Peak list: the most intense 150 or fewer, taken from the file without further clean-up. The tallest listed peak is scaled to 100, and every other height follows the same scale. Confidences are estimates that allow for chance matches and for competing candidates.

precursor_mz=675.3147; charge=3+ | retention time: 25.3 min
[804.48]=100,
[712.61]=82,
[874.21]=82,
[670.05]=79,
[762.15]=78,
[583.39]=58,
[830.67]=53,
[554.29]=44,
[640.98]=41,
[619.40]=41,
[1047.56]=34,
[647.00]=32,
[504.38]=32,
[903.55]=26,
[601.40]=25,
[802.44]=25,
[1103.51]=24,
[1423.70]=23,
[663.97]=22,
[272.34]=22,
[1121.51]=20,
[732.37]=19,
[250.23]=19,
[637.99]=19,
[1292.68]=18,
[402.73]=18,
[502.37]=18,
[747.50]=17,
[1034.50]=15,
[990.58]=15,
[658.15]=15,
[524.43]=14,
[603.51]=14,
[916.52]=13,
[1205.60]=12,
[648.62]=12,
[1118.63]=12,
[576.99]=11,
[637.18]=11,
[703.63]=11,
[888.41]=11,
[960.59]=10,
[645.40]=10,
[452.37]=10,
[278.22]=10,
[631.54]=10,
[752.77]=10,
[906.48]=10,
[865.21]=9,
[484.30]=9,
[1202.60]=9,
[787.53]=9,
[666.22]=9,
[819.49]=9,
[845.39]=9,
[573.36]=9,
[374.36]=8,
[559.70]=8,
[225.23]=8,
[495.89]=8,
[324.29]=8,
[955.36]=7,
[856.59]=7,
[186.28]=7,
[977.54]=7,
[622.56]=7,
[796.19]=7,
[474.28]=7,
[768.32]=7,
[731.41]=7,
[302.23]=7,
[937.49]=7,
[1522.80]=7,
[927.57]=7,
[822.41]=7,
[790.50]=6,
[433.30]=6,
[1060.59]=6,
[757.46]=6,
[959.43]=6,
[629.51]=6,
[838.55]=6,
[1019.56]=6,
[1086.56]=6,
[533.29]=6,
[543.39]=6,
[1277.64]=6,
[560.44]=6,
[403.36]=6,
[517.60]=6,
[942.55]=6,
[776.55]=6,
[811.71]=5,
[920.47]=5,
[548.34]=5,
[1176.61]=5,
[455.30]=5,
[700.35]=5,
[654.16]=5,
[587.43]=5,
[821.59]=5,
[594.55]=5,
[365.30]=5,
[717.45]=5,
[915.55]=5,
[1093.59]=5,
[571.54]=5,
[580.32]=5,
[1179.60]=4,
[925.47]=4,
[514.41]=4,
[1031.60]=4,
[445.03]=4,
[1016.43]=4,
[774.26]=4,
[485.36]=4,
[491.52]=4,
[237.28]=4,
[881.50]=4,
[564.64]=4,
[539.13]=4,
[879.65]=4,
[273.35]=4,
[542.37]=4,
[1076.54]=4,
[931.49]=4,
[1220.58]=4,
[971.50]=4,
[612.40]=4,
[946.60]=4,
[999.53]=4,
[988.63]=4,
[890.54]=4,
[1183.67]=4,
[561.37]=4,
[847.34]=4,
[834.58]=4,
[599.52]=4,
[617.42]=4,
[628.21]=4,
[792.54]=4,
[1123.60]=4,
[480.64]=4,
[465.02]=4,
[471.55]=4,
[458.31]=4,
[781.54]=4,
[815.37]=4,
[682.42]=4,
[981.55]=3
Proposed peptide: NYSHVMSSAGSVGKDTMPR
Estimated probability: 0.99
Modifications: none | Monoisotopic mass: 2022.9251 Da | Error: -1.4 ppm | Intensity explained: 63% | Neutral mass: 2022.922 Da
Peaks accounted for:
  250.23 a2
  272.34 y2
  278.22 b2
  365.30 b3
  374.36 y6²⁺
  402.73 y7²⁺ or y12³⁺
  403.36 y3
  452.37 y8²⁺
  484.30 b4-H2O
  495.89 y9²⁺
  502.37 b4
  504.38 y4
  524.43 y10²⁺
  554.29 y16³⁺
  573.36 a5
  583.39 y17³⁺ or b5-H2O
  601.40 b5
  603.51 y12²⁺
  619.40 y5
  647.00 y13²⁺
  703.63 b14²⁺ or y14-H2O²⁺
  712.61 y14²⁺
  732.37 b6
  747.50 y6
  762.15 y15²⁺
  787.53 y7-NH3
  802.44 b16-H2O²⁺ or b7-NH3
  804.48 y7
  819.49 b7
  830.67 y16²⁺
  865.21 y17-H2O²⁺
  874.21 y17²⁺
  888.41 b8-H2O
  903.55 y8
  906.48 b8
  916.52 b18-H2O²⁺
  925.47 b18²⁺
  959.43 b9-H2O
  977.54 b9
  990.58 y9
  1034.50 b10
  1047.56 y10
  1103.51 b11-H2O
  1118.63 y11
  1121.51 b11
  1202.60 b12-H2O
  1205.60 y12
  1220.58 b12
  1277.64 b13
  1292.68 y13
  1423.70 y14
  1522.80 y15

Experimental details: Experimental condition: run type: fraction series; organism: Candidatus Nanohaloarchaeum antarcticus with Halorubrum lacusprofundi (enrichment co-culture); material: cells (whole cell protein extract); extract: SDS-PAGE gel slice, in-gel trypsin digest; fraction: gel slice below 52 kDa. Digest: trypsin. The instrument was Orbitrap Fusion Lumos. Fragment masses are of low resolution, good to about 0.5 m/z.